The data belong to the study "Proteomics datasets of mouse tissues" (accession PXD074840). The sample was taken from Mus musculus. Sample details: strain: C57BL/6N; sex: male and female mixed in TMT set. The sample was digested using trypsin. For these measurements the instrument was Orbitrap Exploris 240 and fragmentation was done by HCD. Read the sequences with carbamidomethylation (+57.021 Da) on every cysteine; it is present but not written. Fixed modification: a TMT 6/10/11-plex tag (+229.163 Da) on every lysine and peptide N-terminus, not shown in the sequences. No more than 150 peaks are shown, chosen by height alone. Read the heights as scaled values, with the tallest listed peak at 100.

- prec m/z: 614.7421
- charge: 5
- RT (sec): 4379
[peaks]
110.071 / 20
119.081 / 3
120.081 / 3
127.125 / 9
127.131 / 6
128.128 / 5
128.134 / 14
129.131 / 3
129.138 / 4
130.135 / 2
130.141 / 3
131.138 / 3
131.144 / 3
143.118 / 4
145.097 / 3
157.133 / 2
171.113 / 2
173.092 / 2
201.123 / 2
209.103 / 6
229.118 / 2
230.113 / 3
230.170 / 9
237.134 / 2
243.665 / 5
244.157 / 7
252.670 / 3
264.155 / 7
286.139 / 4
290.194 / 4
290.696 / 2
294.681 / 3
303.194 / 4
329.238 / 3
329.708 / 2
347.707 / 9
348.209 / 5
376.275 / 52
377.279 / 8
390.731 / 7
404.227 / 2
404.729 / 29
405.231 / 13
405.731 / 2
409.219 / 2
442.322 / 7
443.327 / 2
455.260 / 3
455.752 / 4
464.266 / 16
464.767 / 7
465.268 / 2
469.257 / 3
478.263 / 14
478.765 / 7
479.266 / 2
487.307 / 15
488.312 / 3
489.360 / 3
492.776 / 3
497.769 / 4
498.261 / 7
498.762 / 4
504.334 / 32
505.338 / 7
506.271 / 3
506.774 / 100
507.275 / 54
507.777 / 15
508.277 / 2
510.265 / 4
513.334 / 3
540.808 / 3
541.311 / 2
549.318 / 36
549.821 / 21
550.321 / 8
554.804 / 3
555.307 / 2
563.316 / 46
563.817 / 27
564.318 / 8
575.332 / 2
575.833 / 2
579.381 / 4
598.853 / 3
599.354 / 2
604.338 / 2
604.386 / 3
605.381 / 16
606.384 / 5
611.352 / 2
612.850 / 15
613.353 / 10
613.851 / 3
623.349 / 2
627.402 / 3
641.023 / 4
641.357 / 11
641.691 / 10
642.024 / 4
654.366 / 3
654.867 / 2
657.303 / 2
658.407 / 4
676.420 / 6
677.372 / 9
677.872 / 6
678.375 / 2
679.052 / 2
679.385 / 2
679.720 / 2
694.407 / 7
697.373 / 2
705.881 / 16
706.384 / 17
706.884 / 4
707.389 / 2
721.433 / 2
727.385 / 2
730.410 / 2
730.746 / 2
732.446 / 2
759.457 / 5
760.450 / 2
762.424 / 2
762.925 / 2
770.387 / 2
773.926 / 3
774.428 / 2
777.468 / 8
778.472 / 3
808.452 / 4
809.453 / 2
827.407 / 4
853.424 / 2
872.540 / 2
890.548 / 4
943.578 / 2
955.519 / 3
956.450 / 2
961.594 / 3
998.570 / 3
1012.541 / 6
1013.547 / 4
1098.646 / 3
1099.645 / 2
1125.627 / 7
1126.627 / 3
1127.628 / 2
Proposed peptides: {"VIHDNFGIVEGLM(+15.99)TTVHAITATQK": "99%"}
Calculated monoisotopic mass: 3068.6734 Da
Precursor mass error: +0.2 ppm
Cleavages seen: 20 of 23
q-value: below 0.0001
Precursor neutral mass: 3068.674 Da
Identified fragments: 506.774 (b7^2), 507.275 (b7^2 13C), 376.275 (y1), 563.316 (b8^2), 504.334 (y2), 404.729 (b5^2), 563.817 (b8^2 13C), 110.071 (imm(H)), 706.384 (b11^2 13C), 705.881 (b11^2), 605.381 (y3), 487.307 (y2-NH3), 507.777 (b7^2 13C2), 612.850 (b9^2), 478.263 (b6^2), 128.134 (reporter ion), 405.231 (b5^2 13C), 613.353 (b9^2 13C), 677.372 (b10^2), 127.125 (reporter ion), 347.707 (b4^2), 230.170 (cleaved tag), 564.318 (b8^2 13C2), 777.468 (y5), 377.279 (y1 13C), 498.261 (b7-NH3^2), 478.765 (b6^2 13C), 442.322 (b2), 694.407 (b4), 244.157 (y2-NH3^2), 505.338 (y2 13C), 1125.627 (b8), 677.872 (b10^2 13C), 1012.541 (b7), 127.131 (reporter ion), 676.420 (y4), 209.103 (int. HA), 348.209 (b4^2 13C), 128.128 (reporter ion), 606.384 (y3 13C), 759.457 (y5-H2O), 143.118 (int. GI-CO), 498.762 (b7-NH3^2 13C), 129.138 (reporter ion), 808.452 (b5), 303.194 (y3^2), 290.194 (b3^2), 706.884 (b11^2 13C2), 658.407 (y4-H2O), 579.381 (b3), 497.769 (b7-H2O^2), 890.548 (y6), 1013.547 (b7 13C), 286.139 (int. VEG), 554.804 (b8-NH3^2), 120.081 (imm(F)), 961.594 (y7), 252.670 (y2^2), 1098.646 (y8), 1126.627 (b8 13C), 955.519 (b6), 773.926 (y12^2), 613.851 (b9^2 13C2), 778.472 (y5 13C), 294.681 (y3-NH3^2), 230.113 (int. TQ), 130.141 (reporter ion), 145.097 (int. TA-CO), 131.138 (reporter ion), 329.238 (b1), 129.131 (reporter ion), 469.257 (b6-H2O^2), 488.312 (y2-NH3 13C), 131.144 (reporter ion), 229.118 (int. VE), 872.540 (y6-H2O), 762.424 (b12^2), 727.385 (b18^3), 405.731 (b5^2 13C2), 173.092 (int. TA), 762.925 (b12^2 13C), 508.277 (b7^2 13C3), 479.266 (b6^2 13C2), 943.578 (y7-H2O), 1099.645 (y8 13C), 604.338 (b9-NH3^2), 1127.628 (b8 13C2), 555.307 (b8-NH3^2 13C), 329.708 (y4-H2O^2), 237.134 (int. VH), 774.428 (y12^2 13C), 130.135 (reporter ion), 697.373 (b11-NH3^2), 678.375 (b10^2 13C2), 409.219 (int. TVHA), 809.453 (b5 13C), 290.696 (b3^2 13C), 171.113 (int. GI), 707.389 (b11^2 13C3), 443.327 (b2 13C), 201.123 (int. TV)
Looks chimeric with: VQVALEELQDLK (3+, m/z 615.04): 489.360 (y2), 604.386 (y3), 627.402 (b4), 732.446 (y4), 998.570 (b7)